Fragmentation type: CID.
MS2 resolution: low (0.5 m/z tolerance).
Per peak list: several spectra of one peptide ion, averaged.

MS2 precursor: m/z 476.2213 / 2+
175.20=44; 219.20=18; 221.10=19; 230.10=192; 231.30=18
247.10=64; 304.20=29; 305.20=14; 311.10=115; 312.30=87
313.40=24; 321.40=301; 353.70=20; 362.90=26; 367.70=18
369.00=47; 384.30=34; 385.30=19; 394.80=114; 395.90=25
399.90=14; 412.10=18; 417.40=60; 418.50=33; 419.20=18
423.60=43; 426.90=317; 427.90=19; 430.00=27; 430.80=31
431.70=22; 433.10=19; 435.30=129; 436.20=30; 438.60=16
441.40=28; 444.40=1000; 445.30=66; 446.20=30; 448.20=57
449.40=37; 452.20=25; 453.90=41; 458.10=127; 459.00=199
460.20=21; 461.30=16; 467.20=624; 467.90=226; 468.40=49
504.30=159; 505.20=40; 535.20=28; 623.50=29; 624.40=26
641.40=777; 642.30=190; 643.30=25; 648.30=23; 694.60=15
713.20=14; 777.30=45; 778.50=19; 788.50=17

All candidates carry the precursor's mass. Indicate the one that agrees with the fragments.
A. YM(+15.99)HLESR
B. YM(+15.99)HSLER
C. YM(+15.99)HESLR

Answer: B

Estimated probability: 0.99
Ions assigned: 175.20 = y(1)+ +R; 304.20 = y(2)+ +E; 417.40 = y(3)+ +L; 504.30 = y(4)+ +S; 641.40 = y(5)+ +H; 321.40 = y(5)++; 394.80 = y(6)++ +M(+15.99); 311.10 = b(2)+ +YM(+15.99); 448.20 = b(3)+ +H; 535.20 = b(4)+ +S; 648.30 = b(5)+ +L; 777.30 = b(6)+ +E; 467.20 = precursor-H2O++; 505.20 = y(4)+ isotope; 642.30 = y(5)+ isotope